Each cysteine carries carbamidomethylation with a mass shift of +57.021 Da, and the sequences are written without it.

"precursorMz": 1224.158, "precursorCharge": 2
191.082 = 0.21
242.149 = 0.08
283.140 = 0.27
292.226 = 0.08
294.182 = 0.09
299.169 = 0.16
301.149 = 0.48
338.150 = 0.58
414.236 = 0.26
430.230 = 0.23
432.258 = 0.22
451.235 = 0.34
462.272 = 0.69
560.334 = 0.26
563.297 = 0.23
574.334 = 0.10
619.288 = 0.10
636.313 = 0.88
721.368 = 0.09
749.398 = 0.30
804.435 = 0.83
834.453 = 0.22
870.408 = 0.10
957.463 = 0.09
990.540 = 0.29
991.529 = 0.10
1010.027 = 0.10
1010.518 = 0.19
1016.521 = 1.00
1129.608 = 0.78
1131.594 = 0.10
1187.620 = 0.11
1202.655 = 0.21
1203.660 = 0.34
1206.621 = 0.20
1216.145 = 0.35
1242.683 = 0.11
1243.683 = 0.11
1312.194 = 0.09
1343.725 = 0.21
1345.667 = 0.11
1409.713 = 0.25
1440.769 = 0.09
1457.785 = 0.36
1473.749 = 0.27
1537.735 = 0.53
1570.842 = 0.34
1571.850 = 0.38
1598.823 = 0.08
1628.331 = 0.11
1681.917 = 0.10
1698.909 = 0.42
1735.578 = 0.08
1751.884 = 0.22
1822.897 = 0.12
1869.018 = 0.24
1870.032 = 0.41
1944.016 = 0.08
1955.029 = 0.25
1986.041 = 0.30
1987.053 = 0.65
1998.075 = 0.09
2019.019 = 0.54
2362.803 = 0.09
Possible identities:
* [Carbamyl]-FFLQGIQLNTILPDARDPAFK, 99%
Modifications: carbamylation on the N-terminus
Chemical formula: C114H175N29O31
Organism: Homo sapiens
Precursor neutral mass: 2446.301 Da
Annotated peaks: 191.082 is b1, 242.149 is int(LQ), 294.182 is y2, 299.169 is int(LQG), 338.150 is b2, 451.235 is b3, 462.272 is y4, 619.288 is b5-NH3, 636.313 is b5, 749.398 is b6, 804.435 is y7, 990.540 is b8, 1016.521 is y9, 1129.608 is y10, 1187.620 is b10-H2O, 1242.683 is y11, 1243.683 is y11 isotope, 1343.725 is y12, 1457.785 is y13, 1570.842 is y14, 1571.850 is y14 isotope, 1698.909 is y15, 1869.018 is y17, 1870.032 is y17 isotope, 1986.041 is b17, 1987.053 is b17 isotope

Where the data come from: In terms of species, the sample is from Homo sapiens. Sample conditions: strain: U2OS; treatment: hydroxyurea; time: 24 h; extract: His10-SUMO-2 conjugate purification (denaturing). Enzyme: trypsin. The spectra were recorded with HCD fragmentation.